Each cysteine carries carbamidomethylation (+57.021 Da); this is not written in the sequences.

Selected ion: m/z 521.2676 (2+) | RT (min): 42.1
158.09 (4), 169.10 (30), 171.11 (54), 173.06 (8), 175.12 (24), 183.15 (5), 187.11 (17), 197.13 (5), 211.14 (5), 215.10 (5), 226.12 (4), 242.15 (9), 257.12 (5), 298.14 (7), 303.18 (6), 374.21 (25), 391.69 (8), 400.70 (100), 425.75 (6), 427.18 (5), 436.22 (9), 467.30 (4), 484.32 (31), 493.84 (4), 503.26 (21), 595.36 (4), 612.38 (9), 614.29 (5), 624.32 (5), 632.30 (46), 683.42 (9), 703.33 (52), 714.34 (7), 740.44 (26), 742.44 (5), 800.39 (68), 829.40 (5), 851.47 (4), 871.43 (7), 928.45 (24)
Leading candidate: LGAPAEEAGAR
P(correct): 0.99
Mods: none
Theoretical neutral mass: 1040.5251 Da
Cleavages seen: 9 of 10
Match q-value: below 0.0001
Protein: Holliday junction branch migration complex subunit RuvB (ruvB, Q5LNT8)
Location: 198-208
Taxon: Ruegeria pomeroyi
Measured neutral mass: 1040.521 Da
Residues the ladder does not order: G9-A10
Ion assignments: 175.12 y1 | 303.18 y3 | 374.21 y4 | 503.26 y5 | 632.30 y6 | 703.33 y7 | 800.39 y8 | 400.70 y8++ | 871.43 y9 | 436.22 y9++ | 928.45 y10 | 171.11 b2 | 242.15 b3 | 158.09 y1-NH3 | 614.29 y6-H2O | 391.69 y8-H2O++ | 169.10 int AP | 226.12 int GAP | 298.14 int PAE | 427.18 int PAEE

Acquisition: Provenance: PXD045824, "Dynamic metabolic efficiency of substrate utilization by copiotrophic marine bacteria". Organisms in this study: Alteromonas macleodii and Ruegeria pomeroyi DSS-3. Sample details: strain: DSS-3; material: cells; medium: acetate. The proteins were cleaved with trypsin. Data acquired on Orbitrap Fusion.